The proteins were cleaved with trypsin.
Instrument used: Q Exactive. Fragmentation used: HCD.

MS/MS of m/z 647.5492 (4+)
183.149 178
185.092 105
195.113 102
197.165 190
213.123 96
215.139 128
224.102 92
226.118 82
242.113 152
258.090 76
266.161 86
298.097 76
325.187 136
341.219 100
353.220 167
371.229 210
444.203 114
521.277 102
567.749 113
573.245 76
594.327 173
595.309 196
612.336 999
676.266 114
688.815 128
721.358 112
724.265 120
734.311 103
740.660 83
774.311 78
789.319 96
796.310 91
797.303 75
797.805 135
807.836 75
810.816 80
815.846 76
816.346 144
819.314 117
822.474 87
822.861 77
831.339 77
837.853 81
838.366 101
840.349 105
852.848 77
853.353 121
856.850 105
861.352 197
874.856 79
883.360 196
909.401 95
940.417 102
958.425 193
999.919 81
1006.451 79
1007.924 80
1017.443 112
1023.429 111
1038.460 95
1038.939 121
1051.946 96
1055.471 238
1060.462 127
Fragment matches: nothing assigned
Peptide call: no reliable match